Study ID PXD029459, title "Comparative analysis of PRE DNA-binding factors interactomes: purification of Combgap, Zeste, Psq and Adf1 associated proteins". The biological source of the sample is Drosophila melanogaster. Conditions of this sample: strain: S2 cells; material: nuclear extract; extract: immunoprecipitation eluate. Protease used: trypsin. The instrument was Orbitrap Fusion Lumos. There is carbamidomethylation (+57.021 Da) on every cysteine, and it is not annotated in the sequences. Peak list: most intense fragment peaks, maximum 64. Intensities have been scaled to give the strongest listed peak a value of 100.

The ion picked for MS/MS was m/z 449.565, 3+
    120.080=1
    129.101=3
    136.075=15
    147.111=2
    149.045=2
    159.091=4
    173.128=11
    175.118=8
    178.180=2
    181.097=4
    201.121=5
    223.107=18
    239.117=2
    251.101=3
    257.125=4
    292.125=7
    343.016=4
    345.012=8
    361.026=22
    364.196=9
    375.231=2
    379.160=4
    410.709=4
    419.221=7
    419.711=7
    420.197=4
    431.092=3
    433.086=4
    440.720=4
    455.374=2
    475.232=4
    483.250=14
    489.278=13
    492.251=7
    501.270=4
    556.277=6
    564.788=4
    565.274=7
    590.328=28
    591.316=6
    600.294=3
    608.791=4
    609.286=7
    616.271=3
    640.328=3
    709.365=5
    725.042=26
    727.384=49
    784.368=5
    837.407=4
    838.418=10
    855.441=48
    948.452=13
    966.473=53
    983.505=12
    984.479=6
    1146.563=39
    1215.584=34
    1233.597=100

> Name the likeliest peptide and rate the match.
ISYQQHTNSLR
Estimated probability: 0.99

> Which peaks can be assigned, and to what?
1233.597 (y10) | 966.473 (y8-NH3) | 727.384 (y6) | 855.441 (y7) | 1146.563 (y9) | 1215.584 (y10-H2O) | 590.328 (y5) | 223.107 (int. SY-CO) | 136.075 (Imm-Y) | 483.250 (y8-H2O++) | 489.278 (y4) | 983.505 (y8) | 173.128 (a2) | 838.418 (y7-NH3) | 364.196 (y6++) | 175.118 (y1) | 492.251 (b4) | 565.274 (y9-NH3++) | 419.221 (y7-H2O++) | 419.711 (y7-NH3++) | 201.121 (b2) | 709.365 (y6-H2O) | 257.125 (int. QQ) | 608.791 (y10-NH3++) | 379.160 (int. SYQ) | 564.788 (y9-H2O++) | 251.101 (int. SY) | 375.231 (y3)

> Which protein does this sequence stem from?
non-specific serine/threonine protein kinase (dop, Q9VUQ9), residues 207 to 217.

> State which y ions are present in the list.
y1, y3, y4, y5, y6, y7, y8, y9 and y10.

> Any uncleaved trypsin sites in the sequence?
Zero.

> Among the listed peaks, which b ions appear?
b2 and b4.